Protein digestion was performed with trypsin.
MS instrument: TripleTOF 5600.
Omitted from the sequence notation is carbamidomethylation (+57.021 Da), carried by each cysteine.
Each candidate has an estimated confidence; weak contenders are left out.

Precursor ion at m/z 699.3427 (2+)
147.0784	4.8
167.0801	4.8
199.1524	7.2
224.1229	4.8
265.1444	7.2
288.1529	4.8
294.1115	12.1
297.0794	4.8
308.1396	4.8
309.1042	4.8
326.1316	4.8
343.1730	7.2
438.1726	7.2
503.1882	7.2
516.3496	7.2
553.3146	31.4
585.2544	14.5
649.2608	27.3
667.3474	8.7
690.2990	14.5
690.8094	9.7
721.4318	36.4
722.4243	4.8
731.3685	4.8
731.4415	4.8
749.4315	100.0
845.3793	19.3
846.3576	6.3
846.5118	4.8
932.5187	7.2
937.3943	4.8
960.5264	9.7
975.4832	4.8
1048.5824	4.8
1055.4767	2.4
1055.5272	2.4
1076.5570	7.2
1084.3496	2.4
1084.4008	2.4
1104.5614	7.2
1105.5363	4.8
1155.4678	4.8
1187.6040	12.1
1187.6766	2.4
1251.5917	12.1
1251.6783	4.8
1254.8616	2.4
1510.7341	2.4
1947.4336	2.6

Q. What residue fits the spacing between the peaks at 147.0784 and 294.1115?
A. The interval measures 147.0331 and matches methionine (M) with oxidation, residue mass 147.0354.

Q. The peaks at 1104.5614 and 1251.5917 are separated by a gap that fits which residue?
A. Spacing 147.0303 -> methionine (M) with oxidation, residue mass 147.0354.

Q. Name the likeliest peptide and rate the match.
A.
  EGRPIPVPNSGM(ox)Q - high

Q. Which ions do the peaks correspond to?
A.
749.4315 b7
721.4318 a7
553.3146 b5
649.2608 y6
845.3793 y8
1251.5917 b12
294.1115 y2
960.5264 b9
667.3474 p-CH4SO 2+
343.1730 b3
438.1726 y4
1104.5614 b11
147.0784 y1
1055.5272 y10

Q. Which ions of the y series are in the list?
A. y1, y2, y4, y6, y8 and y10.

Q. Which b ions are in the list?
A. b3, b5, b7, b9, b11 and b12.

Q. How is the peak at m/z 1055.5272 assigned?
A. The m/z 1055.5272 peak is y10, meaning the last 10 residues (PIPVPNSGMQ), charge 1+.